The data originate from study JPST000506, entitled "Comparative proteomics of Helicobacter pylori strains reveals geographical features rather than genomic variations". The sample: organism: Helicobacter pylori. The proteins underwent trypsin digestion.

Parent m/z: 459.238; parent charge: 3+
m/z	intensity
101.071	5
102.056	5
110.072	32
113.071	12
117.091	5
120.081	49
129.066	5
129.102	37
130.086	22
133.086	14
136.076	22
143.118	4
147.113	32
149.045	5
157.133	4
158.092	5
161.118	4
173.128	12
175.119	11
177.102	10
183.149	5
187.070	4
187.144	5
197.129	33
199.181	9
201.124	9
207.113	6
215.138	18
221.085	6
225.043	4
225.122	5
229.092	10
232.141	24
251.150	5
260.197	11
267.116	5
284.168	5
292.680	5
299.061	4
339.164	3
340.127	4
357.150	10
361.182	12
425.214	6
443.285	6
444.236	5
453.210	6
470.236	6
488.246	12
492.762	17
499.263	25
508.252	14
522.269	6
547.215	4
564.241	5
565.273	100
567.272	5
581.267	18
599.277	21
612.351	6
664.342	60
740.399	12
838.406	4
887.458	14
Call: EINNQIVGFEGR
P(correct): 99%
Molecular formula: C59H94N18O20
Share of listed intensity explained: 46%
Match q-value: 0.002
Protein: tRNA-2-methylthio-N(6)-dimethylallyladenosine synthase (miaB, A0A1A9HCZ9)
Observed mass: 1374.692 Da
Assignments:
immonium Q: 101.07
a1: 102.06
immonium F: 120.08
y1-NH3: 158.09
y1: 175.12
internal-EG: 187.07
a2: 215.14
b2-H2O: 225.12
internal-NN: 229.09
y2: 232.14
b3-H2O: 339.16
internal-NNQ: 357.15
y3: 361.18
y8-H2O 2+: 444.24
b4-H2O: 453.21
internal-INNQ: 470.24
y4: 508.25
y5: 565.27
b5-H2O: 581.27
b5: 599.28
y6: 664.34